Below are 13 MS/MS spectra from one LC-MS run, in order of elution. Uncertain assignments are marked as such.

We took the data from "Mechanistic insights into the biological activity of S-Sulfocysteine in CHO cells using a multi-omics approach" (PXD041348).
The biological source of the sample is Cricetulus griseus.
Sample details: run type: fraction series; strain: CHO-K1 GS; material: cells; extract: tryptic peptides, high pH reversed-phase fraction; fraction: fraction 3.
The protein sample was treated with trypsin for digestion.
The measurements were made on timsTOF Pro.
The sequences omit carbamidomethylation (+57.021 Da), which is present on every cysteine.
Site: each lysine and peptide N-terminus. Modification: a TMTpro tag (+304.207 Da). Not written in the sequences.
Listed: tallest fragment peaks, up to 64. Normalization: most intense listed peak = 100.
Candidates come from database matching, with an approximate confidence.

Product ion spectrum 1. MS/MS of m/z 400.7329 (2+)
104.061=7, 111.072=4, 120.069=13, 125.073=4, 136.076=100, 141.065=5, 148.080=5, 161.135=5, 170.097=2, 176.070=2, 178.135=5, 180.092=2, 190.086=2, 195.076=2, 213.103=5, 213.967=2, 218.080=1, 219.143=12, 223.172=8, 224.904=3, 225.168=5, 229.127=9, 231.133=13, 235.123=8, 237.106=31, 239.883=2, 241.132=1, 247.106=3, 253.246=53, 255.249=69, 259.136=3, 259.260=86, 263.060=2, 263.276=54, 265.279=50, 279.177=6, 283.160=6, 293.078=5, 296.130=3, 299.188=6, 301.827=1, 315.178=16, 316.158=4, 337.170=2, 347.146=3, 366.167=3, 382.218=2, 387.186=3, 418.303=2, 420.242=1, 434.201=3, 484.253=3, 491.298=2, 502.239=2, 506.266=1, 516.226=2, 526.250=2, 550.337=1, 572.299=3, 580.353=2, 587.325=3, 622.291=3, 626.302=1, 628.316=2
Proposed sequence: none found

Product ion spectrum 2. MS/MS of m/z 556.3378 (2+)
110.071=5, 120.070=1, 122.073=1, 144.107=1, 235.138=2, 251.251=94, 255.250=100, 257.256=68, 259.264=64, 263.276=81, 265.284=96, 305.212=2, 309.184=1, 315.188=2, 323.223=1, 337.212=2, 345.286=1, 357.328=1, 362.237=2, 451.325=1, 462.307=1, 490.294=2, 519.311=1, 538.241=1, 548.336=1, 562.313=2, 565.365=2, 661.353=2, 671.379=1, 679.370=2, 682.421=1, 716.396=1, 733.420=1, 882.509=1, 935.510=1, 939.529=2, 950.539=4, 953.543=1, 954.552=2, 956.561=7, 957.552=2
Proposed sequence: no reliable match

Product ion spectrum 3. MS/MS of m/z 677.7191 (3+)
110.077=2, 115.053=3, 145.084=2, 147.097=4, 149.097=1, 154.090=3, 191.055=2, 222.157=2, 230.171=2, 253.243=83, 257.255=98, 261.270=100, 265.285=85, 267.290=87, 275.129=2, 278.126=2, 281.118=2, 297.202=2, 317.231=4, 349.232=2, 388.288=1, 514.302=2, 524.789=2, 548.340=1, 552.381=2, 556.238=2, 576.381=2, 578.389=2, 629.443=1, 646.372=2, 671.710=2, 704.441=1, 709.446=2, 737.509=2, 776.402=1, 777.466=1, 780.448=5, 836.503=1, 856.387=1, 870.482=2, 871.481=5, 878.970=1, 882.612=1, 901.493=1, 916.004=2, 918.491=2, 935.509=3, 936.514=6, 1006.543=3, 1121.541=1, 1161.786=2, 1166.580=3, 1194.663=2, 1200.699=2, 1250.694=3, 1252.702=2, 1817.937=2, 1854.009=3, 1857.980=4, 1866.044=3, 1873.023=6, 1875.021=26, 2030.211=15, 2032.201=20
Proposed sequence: KQCPEGGNTK (0.60)
Peak assignments: y5 at 780.448; y7 at 1006.543; y8 at 1166.580; b1 at 737.509; parent-H2O+++ at 671.710

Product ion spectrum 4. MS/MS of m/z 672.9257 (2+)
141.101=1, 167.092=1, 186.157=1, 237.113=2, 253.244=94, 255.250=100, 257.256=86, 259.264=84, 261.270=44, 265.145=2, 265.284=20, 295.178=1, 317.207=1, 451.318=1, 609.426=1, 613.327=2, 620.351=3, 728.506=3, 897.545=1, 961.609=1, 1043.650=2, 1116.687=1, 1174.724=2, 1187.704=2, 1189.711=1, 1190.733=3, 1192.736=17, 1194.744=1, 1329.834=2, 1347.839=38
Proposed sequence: unknown

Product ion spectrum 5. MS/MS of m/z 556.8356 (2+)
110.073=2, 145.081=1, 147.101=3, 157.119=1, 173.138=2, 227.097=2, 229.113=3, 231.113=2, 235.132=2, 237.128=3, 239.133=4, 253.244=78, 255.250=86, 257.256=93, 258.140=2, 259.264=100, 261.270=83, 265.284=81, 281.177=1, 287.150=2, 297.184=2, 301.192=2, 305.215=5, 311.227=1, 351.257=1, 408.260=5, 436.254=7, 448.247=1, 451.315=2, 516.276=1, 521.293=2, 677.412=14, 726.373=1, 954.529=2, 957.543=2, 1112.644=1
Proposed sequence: unassigned

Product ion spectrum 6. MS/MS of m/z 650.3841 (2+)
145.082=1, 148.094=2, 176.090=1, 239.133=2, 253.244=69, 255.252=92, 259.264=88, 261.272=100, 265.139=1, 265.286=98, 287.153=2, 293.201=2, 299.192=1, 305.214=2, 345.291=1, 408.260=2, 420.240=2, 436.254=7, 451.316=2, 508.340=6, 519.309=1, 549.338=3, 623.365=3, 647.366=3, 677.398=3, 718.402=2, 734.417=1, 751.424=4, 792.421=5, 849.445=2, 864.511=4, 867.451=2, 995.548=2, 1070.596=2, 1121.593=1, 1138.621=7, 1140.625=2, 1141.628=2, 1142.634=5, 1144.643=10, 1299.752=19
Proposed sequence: no peptide assigned

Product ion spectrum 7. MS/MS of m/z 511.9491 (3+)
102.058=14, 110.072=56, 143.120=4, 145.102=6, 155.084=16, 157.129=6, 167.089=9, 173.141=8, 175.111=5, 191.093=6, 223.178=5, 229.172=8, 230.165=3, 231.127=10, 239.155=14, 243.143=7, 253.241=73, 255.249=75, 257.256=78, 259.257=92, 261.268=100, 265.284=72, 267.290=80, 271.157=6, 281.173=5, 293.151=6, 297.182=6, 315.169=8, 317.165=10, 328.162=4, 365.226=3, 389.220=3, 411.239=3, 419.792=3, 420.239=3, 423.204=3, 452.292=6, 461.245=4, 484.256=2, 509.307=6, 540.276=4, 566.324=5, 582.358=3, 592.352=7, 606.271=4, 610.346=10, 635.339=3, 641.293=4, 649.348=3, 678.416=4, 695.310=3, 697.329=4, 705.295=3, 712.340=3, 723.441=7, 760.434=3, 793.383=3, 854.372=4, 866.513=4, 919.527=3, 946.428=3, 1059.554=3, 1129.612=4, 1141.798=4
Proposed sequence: FGTLVAEEAHR (0.40)
Peak assignments: y5 at 641.293; y6 at 712.340; b2 at 509.307; b3 at 610.346; b4 at 723.441; y6-NH3 at 695.310; y7-H2O at 793.383; b3-H2O at 592.352; a3 at 582.358; imm(H) at 110.072

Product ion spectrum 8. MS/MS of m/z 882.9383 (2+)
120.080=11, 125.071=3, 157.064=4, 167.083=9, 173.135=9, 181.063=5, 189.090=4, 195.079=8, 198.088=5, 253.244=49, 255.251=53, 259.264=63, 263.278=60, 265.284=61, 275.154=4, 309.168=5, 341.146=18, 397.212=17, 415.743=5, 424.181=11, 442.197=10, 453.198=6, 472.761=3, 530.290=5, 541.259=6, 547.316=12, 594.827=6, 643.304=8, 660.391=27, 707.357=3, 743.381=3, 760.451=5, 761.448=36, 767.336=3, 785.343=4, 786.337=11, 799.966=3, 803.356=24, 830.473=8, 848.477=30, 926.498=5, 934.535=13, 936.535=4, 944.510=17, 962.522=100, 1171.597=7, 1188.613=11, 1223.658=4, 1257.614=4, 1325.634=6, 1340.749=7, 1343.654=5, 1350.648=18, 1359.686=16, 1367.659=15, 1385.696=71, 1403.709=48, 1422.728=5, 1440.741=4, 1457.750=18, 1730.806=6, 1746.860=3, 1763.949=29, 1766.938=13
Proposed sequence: unidentified

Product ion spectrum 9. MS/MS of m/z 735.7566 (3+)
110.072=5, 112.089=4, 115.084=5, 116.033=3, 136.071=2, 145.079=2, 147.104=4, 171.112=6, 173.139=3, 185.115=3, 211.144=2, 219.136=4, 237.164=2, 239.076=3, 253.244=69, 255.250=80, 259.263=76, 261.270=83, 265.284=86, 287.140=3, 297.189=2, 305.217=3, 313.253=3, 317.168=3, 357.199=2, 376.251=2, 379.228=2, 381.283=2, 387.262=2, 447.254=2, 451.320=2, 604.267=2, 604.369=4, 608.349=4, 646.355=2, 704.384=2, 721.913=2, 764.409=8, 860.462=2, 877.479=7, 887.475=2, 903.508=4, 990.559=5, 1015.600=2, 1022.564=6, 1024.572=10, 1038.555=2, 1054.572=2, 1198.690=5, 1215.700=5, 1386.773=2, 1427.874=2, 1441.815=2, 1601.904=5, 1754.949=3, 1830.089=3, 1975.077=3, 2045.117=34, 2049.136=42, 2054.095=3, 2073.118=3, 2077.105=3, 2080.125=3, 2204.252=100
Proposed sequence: not identified

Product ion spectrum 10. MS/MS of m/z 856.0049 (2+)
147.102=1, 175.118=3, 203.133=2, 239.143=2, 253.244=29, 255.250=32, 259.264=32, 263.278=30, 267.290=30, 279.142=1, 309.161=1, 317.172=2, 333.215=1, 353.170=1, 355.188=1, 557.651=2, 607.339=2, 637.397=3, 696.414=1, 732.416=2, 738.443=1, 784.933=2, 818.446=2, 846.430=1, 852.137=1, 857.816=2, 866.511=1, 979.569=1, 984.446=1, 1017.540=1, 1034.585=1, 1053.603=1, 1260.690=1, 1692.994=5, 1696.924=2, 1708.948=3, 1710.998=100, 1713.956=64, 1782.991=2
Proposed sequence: QGLEIQTWK (0.90)
Formula: C66[13C]14H129N15[15N]4O21
Backbone bonds with an ion: 5 of 8
Peak assignments: y2 at 637.397; y3 at 738.443; y4 at 866.511; b4 at 732.416; b8 at 1260.690; parent at 1710.998

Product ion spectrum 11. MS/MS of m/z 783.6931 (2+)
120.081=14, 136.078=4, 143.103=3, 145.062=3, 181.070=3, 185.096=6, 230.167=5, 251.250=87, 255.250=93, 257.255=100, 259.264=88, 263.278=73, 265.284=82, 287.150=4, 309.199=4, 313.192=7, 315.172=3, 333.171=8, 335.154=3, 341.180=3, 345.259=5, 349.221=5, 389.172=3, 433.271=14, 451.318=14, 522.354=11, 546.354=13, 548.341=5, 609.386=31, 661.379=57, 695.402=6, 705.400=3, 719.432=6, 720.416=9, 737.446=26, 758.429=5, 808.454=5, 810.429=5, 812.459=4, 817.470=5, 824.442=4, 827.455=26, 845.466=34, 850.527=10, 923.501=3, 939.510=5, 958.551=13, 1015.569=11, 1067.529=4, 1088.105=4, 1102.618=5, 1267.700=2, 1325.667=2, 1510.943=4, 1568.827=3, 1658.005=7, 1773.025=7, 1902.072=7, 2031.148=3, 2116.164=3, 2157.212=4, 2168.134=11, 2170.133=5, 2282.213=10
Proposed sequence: no confident match
Part of the spectrum fits: QIDPSLGSQEDFKDLLQSAK (4+), giving y1 at 451.318; y2 at 522.354; b2 at 546.354; y3 at 609.386; y4 at 737.446; b5 at 845.466; y5 at 850.527; b6 at 958.551; b7 at 1015.569; y8 at 1510.943; y9 at 1658.005; y11 at 1902.072; b15 at 2282.213

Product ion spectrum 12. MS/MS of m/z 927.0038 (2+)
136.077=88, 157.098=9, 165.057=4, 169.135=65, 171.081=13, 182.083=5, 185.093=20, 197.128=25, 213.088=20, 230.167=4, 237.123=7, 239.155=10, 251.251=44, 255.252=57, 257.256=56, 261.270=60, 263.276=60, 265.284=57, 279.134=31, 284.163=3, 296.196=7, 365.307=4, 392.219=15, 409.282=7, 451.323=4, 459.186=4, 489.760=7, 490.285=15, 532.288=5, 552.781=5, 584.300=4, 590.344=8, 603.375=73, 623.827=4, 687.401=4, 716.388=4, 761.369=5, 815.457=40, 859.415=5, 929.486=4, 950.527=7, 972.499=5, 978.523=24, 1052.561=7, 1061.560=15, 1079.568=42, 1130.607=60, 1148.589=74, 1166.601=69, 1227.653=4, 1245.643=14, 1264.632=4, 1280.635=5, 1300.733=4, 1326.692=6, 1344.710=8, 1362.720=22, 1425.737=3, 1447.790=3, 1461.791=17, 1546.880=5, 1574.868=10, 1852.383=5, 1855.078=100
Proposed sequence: no confident match

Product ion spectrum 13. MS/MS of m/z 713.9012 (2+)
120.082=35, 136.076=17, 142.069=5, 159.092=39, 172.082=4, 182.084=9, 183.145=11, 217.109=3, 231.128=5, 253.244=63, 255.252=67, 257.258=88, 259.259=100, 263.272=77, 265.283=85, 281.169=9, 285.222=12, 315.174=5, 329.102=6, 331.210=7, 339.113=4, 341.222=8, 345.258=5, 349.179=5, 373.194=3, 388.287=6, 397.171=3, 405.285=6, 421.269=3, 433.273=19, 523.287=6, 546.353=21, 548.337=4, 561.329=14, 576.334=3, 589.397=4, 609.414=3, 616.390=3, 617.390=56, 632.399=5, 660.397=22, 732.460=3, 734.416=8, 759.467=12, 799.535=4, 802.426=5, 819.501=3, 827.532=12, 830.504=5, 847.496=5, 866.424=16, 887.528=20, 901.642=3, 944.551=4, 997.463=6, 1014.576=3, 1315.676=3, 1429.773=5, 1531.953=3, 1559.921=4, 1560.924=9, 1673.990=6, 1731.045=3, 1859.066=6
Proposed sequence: unidentified